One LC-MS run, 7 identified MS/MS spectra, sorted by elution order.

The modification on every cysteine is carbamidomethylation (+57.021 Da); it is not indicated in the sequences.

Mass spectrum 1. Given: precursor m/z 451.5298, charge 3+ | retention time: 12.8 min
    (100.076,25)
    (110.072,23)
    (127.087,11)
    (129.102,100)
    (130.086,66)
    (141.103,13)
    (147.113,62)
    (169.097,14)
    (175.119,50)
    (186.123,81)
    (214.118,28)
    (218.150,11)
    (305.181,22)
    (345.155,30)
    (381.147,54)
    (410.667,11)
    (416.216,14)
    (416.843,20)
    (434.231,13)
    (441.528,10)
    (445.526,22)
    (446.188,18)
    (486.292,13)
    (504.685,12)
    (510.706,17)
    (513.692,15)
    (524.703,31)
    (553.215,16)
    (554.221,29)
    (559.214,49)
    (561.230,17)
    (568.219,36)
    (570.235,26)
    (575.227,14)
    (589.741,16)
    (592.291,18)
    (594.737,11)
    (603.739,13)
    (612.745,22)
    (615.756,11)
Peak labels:
- 147.113: y1
- 218.150: y2
- 305.181: y3
- 592.291: y6
- 513.692: y10^2
- 570.235: y11^2
- 214.118: b2
- 381.147: b7^2
- 524.703: b10^2
- 568.219: b11^2
- 603.739: b12^2
- 129.102: y1-H2O
- 130.086: y1-NH3
- 416.216: y4-H2O
- 504.685: y10-H2O^2
- 561.230: y11-H2O^2
- 559.214: b11-H2O^2
- 594.737: b12-H2O^2
- 186.123: a2
- 445.526: parent-H2O^3
- 110.072: imm H
Candidates, best first:
#1 NVIHGSDSAESAK + a calcium ion in place of two protons (+37.947 Da) (site open) - 0.90
Neutral mass: 1351.568 Da

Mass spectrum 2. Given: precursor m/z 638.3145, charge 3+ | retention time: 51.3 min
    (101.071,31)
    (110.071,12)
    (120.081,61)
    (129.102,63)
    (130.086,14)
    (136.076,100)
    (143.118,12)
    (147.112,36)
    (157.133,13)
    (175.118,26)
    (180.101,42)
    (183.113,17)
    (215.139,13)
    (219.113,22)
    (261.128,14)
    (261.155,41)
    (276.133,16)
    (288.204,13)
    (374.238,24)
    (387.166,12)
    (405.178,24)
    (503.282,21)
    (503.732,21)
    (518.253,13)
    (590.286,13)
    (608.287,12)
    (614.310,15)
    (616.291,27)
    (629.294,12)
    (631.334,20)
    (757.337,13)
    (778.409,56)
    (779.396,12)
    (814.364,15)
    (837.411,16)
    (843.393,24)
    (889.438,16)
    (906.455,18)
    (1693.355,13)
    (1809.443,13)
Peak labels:
- 147.112: y1
- 261.155: y2
- 374.238: y3
- 503.282: y4
- 631.334: y5
- 778.409: y6
- 906.455: y7
- 261.128: b2
- 843.393: b7
- 503.732: b8^2
- 129.102: y1-H2O
- 130.086: y1-NH3
- 614.310: y5-NH3
- 889.438: y7-NH3
- 779.396: b7-CH4SO
- 276.133: int. QF
- 387.166: int. FQE-H2O
- 405.178: int. FQE
- 101.071: imm Q
- 120.081: imm F
- 136.076: imm Y
Candidates, best first:
#1 IM(ox)KPDQNYQFQEINK selected as M+1 - 0.99
Formula: C84H130N22O27S; Calculated monoisotopic mass: 1910.9196 Da; Neutral mass: 1911.922 Da (M+1 peak)

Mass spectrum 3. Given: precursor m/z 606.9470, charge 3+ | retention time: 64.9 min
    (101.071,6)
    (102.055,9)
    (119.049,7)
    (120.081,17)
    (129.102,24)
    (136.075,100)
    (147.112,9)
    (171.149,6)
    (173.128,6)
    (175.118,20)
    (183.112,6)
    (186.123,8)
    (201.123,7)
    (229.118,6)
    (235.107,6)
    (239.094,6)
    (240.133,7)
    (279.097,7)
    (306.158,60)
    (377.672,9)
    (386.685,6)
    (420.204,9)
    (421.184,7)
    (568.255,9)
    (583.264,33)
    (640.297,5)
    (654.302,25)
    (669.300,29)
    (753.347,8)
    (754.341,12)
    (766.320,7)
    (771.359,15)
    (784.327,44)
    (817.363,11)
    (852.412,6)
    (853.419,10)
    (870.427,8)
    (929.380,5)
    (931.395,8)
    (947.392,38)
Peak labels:
- 175.118: y1
- 306.158: y2
- 421.184: y3
- 568.255: y4
- 669.300: y5
- 784.327: y6
- 947.392: y7
- 771.359: b7
- 870.427: b8
- 766.320: y6-H2O
- 929.380: y7-H2O
- 240.133: b2-NH3
- 120.081: b2-H2O^2
- 640.297: b6-NH3
- 753.347: b7-H2O
- 754.341: b7-NH3
- 377.672: b7-NH3^2
- 852.412: b8-H2O
- 101.071: a1
- 279.097: int. YD
- 102.055: imm E
- 136.075: imm Y
- 853.419: b8-H2O 13C
Candidates, best first:
#1 QKEEAANVYDTFDMR selected as M+2 - 0.99
Formula: C77H117N21O28S; Calculated monoisotopic mass: 1815.8098 Da; Neutral mass: 1817.819 Da (M+2 peak)

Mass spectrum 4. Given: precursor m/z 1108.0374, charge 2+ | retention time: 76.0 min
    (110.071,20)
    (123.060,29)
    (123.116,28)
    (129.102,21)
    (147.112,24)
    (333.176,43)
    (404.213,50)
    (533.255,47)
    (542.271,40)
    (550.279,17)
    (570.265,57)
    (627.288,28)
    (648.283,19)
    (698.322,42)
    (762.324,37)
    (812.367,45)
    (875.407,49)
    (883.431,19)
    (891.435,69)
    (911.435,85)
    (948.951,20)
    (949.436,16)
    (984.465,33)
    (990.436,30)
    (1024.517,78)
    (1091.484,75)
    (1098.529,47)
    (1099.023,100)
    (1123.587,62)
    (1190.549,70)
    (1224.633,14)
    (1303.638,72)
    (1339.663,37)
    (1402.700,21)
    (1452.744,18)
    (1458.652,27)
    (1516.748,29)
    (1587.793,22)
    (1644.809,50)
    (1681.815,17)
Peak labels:
- 147.112: y1
- 333.176: y3
- 404.213: y4
- 533.255: y5
- 648.283: y6
- 762.324: y7
- 875.407: y8
- 990.436: y9
- 1091.484: y10
- 1190.549: y11
- 1303.638: y12
- 1402.700: y13
- 1516.748: y14
- 1587.793: y15
- 1644.809: y16
- 891.435: y17^2
- 948.951: y18^2
- 984.465: y19^2
- 570.265: b5
- 627.288: b6
- 698.322: b7
- 812.367: b8
- 911.435: b9
- 1024.517: b10
- 1123.587: b11
- 1224.633: b12
- 1339.663: b13
- 1452.744: b14
- 1681.815: b16
- 129.102: y1-H2O
- 542.271: a5
- 1098.529: parent-H2O^2
- 1099.023: parent-NH3^2
- 110.071: imm H
Candidates, best first:
#1 VFADHGANVIVTDINDEAGEK selected as M+1 - 0.99
Formula: C95H148N26O35; Calculated monoisotopic mass: 2213.0600 Da; Neutral mass: 2214.060 Da (M+1 peak)

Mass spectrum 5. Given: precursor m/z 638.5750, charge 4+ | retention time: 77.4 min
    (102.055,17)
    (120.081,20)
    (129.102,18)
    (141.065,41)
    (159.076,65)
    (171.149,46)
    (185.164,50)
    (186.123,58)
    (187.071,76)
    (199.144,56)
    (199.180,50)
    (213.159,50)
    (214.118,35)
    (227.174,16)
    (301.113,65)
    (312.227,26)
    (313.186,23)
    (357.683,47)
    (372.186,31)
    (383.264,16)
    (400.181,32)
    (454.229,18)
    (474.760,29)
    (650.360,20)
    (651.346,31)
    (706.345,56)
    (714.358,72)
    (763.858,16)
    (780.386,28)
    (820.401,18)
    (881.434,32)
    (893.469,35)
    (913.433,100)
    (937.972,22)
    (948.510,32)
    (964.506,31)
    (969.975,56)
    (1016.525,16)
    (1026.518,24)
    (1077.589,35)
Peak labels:
- 714.358: y6
- 357.683: y6^2
- 706.345: y12^2
- 763.858: y13^2
- 820.401: y14^2
- 913.433: y16^2
- 969.975: y17^2
- 1026.518: y18^2
- 187.071: b2
- 301.113: b3
- 400.181: b4
- 129.102: y1-H2O
- 650.360: y6-CH4SO
- 881.434: y16-CH4SO^2
- 937.972: y17-CH4SO^2
- 893.469: b9-H2O
- 159.076: a2
- 372.186: a4
- 171.149: int. VV-CO
- 185.164: int. VL-CO
- 186.123: int. NV-CO
- 199.144: int. VV
- 199.180: int. LI-CO
- 213.159: int. VL
- 214.118: int. NV
- 227.174: int. LI
- 312.227: int. VVL
- 313.186: int. NVV
- 383.264: int. VLIG
- 102.055: imm E
Candidates, best first:
#1 GENVVLIGELDPDKDELPSHM(ox)VK selected as M+1 - 0.85
#2 another sequence or form - 0.15
Formula: C110H180N28O39S; Calculated monoisotopic mass: 2549.2683 Da; Neutral mass: 2550.271 Da (M+1 peak)

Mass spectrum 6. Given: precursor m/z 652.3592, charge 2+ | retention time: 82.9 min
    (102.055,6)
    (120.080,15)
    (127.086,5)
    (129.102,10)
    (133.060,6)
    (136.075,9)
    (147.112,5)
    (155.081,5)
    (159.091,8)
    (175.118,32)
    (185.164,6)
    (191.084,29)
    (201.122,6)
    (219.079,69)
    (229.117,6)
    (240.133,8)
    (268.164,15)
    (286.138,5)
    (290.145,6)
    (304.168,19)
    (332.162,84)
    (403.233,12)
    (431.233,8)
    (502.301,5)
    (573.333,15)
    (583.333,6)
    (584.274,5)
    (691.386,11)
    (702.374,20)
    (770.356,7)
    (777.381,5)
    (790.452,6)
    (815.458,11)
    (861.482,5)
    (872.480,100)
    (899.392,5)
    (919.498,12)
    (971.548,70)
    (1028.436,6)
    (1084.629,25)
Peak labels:
- 175.118: y1
- 290.145: y2
- 403.233: y3
- 502.301: y4
- 573.333: y5
- 702.374: y6
- 815.458: y7
- 872.480: y8
- 971.548: y9
- 1084.629: y10
- 219.079: b2
- 332.162: b3
- 431.233: b4
- 155.081: b2-CH4SO
- 268.164: b3-CH4SO
- 191.084: a2
- 304.168: a3
- 201.122: int. ID-CO
- 229.117: int. ID
- 102.055: imm E
Candidates, best first:
#1 M(ox)ALVGLEAVIDR selected as M+1 - 0.99
Formula: C56H99N15O18S; Calculated monoisotopic mass: 1301.7013 Da; Neutral mass: 1302.704 Da (M+1 peak)

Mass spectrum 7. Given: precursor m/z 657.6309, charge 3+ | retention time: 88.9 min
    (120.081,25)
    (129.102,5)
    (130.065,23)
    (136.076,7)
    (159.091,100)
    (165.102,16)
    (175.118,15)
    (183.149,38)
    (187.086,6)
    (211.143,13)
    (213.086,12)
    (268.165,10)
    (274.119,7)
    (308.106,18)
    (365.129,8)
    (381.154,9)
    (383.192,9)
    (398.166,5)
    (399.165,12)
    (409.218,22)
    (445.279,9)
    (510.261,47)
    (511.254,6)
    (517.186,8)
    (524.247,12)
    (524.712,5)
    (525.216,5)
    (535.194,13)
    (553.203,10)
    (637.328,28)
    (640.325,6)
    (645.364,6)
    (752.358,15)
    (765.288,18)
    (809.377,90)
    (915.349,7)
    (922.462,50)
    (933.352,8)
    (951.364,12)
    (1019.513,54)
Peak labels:
- 175.118: y1
- 409.218: y3
- 524.247: y4
- 637.328: y5
- 752.358: y6
- 809.377: y7
- 922.462: y8
- 1019.513: y9
- 510.261: y9^2
- 308.106: b2
- 365.129: b3
- 553.203: b5
- 765.288: b7
- 951.364: b8
- 535.194: b5-H2O
- 933.352: b8-H2O
- 183.149: int. PL-CO
- 211.143: int. PL
- 213.086: int. PD
- 268.165: int. PLG
- 383.192: int. PLGD
- 399.165: int. PDW
- 120.081: imm F
- 136.076: imm Y
- 159.091: imm W
Candidates, best first:
#1 FCGSTPDWPLGDLDAYR selected as M+1 - 0.99
Formula: C88H124N22O28S; Calculated monoisotopic mass: 1968.8676 Da; Neutral mass: 1969.871 Da (M+1 peak)

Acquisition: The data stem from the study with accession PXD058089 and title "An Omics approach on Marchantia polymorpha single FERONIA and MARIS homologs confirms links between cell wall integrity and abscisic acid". The sample comes from Marchantia polymorpha. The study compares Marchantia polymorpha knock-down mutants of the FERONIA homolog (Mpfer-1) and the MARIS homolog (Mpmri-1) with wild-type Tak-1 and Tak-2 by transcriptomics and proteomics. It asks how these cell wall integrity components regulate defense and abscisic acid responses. Sample conditions: run type: fraction series; material: thallus with rhizoids; pooled conditions: Tak-1, Tak-2, Mpfer-1, Mpmri-1; extract: strong cation exchange fractionation; fraction: SCX fraction 7. The peptides result from digestion with trypsin. The spectra come from Q Exactive Plus, and fragmentation was by HCD.